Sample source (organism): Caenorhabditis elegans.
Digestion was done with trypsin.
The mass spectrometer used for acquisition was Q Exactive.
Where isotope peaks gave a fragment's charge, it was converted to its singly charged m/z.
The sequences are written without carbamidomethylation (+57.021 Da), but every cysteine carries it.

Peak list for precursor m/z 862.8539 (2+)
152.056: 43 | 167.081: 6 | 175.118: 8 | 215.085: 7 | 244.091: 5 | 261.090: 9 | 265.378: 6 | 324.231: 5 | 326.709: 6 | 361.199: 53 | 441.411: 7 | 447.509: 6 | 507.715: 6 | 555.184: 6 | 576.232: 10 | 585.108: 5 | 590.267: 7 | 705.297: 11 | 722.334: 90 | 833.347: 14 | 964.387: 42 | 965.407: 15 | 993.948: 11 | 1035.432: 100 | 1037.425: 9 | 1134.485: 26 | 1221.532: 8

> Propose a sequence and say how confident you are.
EMENSVAMQDNDWR (confidence 0.99)

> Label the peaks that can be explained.
ion	m/z
y1	175.118
EN internal	244.091
b2	261.090
y2	361.199
y4	590.267
y5	705.297
y6	833.347
y7	964.387
y8	1035.432
y9	1134.485
y10	1221.532

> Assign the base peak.
That peak, m/z 1035.432, is y8: the last 8 residues (AMQDNDWR), charge 1+.